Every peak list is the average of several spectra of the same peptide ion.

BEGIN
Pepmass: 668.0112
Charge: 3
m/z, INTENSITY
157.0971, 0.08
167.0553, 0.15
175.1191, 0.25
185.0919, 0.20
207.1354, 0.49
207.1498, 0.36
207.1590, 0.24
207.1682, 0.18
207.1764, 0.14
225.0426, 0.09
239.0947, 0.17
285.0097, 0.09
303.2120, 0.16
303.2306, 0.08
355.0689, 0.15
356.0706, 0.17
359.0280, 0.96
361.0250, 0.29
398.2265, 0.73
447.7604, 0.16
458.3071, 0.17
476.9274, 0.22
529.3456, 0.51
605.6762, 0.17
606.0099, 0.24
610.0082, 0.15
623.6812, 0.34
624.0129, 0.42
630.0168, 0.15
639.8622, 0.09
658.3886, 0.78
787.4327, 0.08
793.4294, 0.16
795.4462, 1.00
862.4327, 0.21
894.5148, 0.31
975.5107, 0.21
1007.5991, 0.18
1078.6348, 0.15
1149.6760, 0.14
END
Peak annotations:
y1	175.1191
y4	458.3071
y5	529.3456
y6	658.3886
y7	795.4462
y7^2	398.2265
y8	894.5148
y8^2	447.7604
y9	1007.5991
y10	1078.6348
y11	1149.6760
y12^2	639.8622
int PS-CO	157.0971
int PS	185.0919
Interpretation: MPSLS[Phospho]KEAALVHEALVAR
Confidence: moderate, 65%
Alternatives: MPS[Phospho]LSKEAALVHEALVAR (very weak, 35%)
Too few site-determining ions to place the modification firmly.
From protein: GTP cyclohydrolase 1 (folE, P0A6T5)

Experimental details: The sample was prepared from Escherichia coli. MS/MS fragmentation: HCD.